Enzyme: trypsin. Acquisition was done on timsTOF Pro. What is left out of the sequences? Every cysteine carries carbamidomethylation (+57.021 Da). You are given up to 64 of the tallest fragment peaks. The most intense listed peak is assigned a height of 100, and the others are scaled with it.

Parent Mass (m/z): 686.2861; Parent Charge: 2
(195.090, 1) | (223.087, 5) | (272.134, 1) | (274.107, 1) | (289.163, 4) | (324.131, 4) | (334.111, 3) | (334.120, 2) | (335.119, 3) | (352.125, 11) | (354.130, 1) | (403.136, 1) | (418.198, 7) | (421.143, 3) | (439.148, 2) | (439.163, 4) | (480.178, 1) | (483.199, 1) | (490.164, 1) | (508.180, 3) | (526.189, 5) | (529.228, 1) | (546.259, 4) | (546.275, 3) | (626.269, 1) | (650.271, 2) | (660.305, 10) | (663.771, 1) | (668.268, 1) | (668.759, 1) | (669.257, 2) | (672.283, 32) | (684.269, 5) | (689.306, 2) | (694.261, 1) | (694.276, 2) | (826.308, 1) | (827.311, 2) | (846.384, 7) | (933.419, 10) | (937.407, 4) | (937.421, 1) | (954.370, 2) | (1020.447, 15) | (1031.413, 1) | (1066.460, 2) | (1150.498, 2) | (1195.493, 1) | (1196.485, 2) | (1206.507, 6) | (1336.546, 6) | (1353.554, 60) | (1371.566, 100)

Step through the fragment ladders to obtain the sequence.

The precursor ion (m/z 686.2861, charge 2+) has a neutral mass of 1370.558 Da.

y ions, from the C-terminus, starting at water plus a proton (19.018):
y2 289.163: +270.145 = tentatively N + R, order unknown
y3 418.198: +129.035 = E
y4 546.259: +128.061 = Q
y5 660.305: +114.046 = N
y6 846.384: +186.079 = W
y7 933.419: +87.035 = S
y8 1020.447: +87.028 = S
y? 1206.507: +186.060 = tentatively W, or A + D, or E + G, order unknown
Remainder from the last y ion to MH+: 165.06 = H with the terminal +27.99

b ions: N-terminus first, starting mass one proton (1.007):
b? 352.125: +351.118 = an unread stretch
b? 439.163: +87.038 = S
b? 526.189: +87.026 = S
b? 826.308: +300.119 = tentatively H + Y, or N + W, order unknown
b? 954.370: +128.062 = Q
Delta (MH+ - H2O - last b): 399.18 = an unread stretch

Together the steps give (fo)-H[gap 186.060]SSWNQE[gap 270.145], with each open stretch written as its mass.

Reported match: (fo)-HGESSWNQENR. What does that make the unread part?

- GE: calculated 186.064, observed 186.060
- NR: calculated 270.144, observed 270.145
The peptide's calculated mass is 1370.560 Da.

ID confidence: 85%
Fragment annotation:
m/z 1371.566: prec
m/z 1020.447: y8
m/z 352.125: b3
m/z 660.305: y5
m/z 933.419: y7
m/z 846.384: y6
m/z 418.198: y3
m/z 1206.507: y10
m/z 526.189: b5
m/z 546.259: y4
m/z 439.163: b4
m/z 324.131: a3
m/z 289.163: y2
m/z 508.180: b5-H2O
m/z 334.111: b3-H2O
m/z 421.143: b4-H2O
m/z 954.370: b8
m/z 826.308: b7
m/z 195.090: a2
m/z 694.261: b6-H2O
m/z 529.228: y4-NH3
m/z 272.134: y2-NH3